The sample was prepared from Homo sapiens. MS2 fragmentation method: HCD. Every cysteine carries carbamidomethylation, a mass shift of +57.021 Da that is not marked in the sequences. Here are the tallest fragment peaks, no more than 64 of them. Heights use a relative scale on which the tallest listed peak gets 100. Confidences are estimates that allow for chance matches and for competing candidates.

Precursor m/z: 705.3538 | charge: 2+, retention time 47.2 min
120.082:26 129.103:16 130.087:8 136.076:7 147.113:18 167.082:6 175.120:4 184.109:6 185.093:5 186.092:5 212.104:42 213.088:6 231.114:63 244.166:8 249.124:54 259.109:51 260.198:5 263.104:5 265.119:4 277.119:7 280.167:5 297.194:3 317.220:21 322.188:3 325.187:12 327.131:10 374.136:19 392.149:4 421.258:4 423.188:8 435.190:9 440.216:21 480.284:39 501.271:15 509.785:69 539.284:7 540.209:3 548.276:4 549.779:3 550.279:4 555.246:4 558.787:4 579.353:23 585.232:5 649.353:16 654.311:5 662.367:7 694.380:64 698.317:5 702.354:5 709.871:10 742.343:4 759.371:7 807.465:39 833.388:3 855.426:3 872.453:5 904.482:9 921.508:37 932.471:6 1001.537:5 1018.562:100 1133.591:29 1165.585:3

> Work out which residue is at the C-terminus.
Lysine (K)

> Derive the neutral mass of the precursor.
Evaluating 2 × (m/z − 1.00728) gives 1408.693 Da.

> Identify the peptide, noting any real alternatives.
* EFDPNIDVYGIK (99%)

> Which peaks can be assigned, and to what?
120.082  F immonium
129.103  y1-H2O
130.087  y1-NH3
136.076  Y immonium
147.113  y1
184.109  int(PN-CO)
185.093  int(DP-CO)
212.104  int(PN)
213.088  int(DP)
249.124  a2
259.109  b2-H2O
260.198  y2
263.104  int(FD)
277.119  b2
317.220  y3
325.187  int(PNI)
327.131  int(DPN)
374.136  b3-H2O
392.149  b3
435.190  int(DVYG)
440.216  int(DPNI)
480.284  y4
501.271  y9-NH3²⁺
509.785  y9²⁺
539.284  int(PNIDV)
558.787  y10-NH3²⁺
579.353  y5
585.232  b5-H2O
694.380  y6
698.317  b6-H2O
702.354  int(PNIDVY)
807.465  y7
904.482  y8-NH3
921.508  y8
1001.537  y9-NH3
1018.562  y9
1133.591  y10

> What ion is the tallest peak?
The peak at m/z 1018.562 comes from y9, that is, the last 9 residues (PNIDVYGIK), charge 1+.

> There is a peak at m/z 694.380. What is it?
The signal at m/z 694.380 is annotated y6: the last 6 residues (DVYGIK), charge 1+.

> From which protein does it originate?
Phosphatidylinositol 5-phosphate 4-kinase type-2 alpha (PIP4K2A, P48426), residues 331 to 342.

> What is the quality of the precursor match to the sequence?
Computed m/z 705.3510, giving +4.0 ppm error.